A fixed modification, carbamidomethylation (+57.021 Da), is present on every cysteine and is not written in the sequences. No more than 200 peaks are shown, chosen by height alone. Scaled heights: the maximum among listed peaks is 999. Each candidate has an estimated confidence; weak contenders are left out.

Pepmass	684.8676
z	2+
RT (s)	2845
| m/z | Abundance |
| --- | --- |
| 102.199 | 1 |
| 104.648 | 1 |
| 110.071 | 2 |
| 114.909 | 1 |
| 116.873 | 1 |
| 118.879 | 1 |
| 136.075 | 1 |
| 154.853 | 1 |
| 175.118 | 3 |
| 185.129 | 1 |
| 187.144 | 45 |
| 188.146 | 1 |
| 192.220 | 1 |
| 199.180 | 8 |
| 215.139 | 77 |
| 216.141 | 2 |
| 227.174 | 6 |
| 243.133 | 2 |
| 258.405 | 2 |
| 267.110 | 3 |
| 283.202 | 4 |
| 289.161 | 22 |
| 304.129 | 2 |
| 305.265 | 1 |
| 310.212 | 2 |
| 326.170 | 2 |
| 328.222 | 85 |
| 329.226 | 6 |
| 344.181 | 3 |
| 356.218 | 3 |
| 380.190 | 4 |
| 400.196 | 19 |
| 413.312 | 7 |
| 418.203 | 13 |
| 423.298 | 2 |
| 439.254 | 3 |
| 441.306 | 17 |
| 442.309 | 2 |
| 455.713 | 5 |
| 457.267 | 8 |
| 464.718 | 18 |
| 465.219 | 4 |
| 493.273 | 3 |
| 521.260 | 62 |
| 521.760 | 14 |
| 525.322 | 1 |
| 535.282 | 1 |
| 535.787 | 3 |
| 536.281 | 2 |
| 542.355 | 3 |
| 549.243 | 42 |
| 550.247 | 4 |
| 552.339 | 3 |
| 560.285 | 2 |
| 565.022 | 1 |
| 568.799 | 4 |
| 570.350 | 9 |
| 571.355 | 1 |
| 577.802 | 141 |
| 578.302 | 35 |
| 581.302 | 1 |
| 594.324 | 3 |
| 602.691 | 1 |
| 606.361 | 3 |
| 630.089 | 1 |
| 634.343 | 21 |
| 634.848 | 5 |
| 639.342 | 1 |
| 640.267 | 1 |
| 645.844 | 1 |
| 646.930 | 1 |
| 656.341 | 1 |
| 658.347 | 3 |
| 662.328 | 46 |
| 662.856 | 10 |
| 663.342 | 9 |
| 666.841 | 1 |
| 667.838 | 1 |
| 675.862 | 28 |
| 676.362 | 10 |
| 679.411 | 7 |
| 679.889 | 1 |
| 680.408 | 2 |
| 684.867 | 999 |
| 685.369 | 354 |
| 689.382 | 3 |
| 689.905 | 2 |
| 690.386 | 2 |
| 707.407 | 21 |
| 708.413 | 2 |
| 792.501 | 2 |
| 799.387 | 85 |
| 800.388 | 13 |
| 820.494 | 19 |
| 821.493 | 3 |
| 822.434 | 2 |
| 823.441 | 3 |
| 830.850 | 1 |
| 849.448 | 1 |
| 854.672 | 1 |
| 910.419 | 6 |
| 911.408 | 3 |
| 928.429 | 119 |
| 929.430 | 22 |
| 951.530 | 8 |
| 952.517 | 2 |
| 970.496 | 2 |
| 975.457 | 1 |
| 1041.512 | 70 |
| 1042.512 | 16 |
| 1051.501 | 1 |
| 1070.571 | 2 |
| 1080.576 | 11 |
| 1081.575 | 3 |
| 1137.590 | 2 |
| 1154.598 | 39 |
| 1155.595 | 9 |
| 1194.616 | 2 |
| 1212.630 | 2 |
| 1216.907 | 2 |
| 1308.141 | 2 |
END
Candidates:
#1 TLLIEHLMEGGR	99%
Mods: none
Monoisotopic mass: 1367.7231 Da
Bonds covered: 11 of 11
Neutral mass: 1367.721 Da
Peak identities:
- 110.07: Imm-H
- 175.12: y(1)
- 187.14: a(2)
- 188.15: a(2) isotope
- 199.18: internal LL-CO
- 215.14: b(2)
- 216.14: b(2) isotope
- 227.17: internal LL
- 243.13: internal IE
- 267.11: internal EH
- 289.16: y(3)
- 310.21: b(3)-H2O
- 328.22: b(3)
- 329.23: b(3) isotope
- 356.22: internal LIE
- 380.19: internal IEH
- 400.20: y(7)++
- 413.31: a(4)
- 418.20: y(4)
- 423.30: b(4)-H2O
- 441.31: b(4)
- 442.31: b(4) isotope
- 455.71: y(8)-H2O++
- 464.72: y(8)++
- 465.22: y(8)++ isotope
- 493.27: internal LIEH
- 521.26: y(9)++
- 521.76: y(9)++ isotope
- 542.36: a(5)
- 549.24: y(5)
- 550.25: y(5) isotope
- 552.34: b(5)-H2O
- 568.80: y(10)-H2O++
- 570.35: b(5)
- 571.36: b(5) isotope
- 577.80: y(10)++
- 578.30: y(10)++ isotope
- 634.34: y(11)++
- 634.85: y(11)++ isotope
- 662.33: y(6)
- 675.86: precursor-H2O++
- 676.36: precursor-H2O++ isotope
- 679.41: a(6)
- 684.87: precursor++
- 685.37: precursor++ isotope
- 707.41: b(6)
- 708.41: b(6) isotope
- 792.50: a(7)
- 799.39: y(7)
- 800.39: y(7) isotope
- 820.49: b(7)
- 821.49: b(7) isotope
- 910.42: y(8)-H2O
- 911.41: y(8)-NH3
- 928.43: y(8)
- 929.43: y(8) isotope
- 951.53: b(8)
- 1041.51: y(9)
- 1042.51: y(9) isotope
- 1080.58: b(9)
- 1081.58: b(9) isotope
- 1137.59: b(10)
- 1154.60: y(10)
- 1155.60: y(10) isotope
- 1194.62: b(11)

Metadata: Conditions of this sample: run type: standard. Dissociation method: HCD. Origin: chemical peptide synthesis.